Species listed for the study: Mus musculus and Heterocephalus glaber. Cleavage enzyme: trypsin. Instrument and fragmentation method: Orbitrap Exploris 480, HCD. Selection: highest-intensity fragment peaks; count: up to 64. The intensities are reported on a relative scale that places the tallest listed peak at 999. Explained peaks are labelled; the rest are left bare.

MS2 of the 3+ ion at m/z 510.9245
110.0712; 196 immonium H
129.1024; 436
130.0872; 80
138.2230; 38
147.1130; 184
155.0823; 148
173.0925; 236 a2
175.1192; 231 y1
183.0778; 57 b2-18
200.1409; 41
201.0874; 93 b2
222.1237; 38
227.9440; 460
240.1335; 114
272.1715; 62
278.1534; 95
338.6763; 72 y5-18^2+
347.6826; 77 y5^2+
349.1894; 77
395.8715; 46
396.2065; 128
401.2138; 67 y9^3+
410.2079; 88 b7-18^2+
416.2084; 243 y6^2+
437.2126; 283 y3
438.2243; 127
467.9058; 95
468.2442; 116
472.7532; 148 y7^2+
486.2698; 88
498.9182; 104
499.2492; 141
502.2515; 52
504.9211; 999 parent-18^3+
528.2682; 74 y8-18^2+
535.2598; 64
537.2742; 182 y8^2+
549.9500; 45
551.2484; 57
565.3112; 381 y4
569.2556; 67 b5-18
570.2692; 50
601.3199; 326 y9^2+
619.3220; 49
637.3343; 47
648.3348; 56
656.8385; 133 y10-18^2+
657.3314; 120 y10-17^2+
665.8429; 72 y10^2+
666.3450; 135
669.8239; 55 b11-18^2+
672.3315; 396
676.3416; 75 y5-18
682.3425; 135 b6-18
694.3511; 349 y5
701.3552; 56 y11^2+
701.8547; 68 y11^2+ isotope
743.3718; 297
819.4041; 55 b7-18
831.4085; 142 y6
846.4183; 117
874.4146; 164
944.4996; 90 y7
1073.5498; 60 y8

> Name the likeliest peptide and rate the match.
1. EAEKELHEKFDR - confident, 99%
Likely interfering peptide: RLTDADAMK [z=2] - 147.1130 = y1, 278.1534 = y2, 349.1894 = y3, 486.2698 = b4, 535.2598 = y5, 672.3315 = b6, 743.3718 = b7, 874.4146 = b8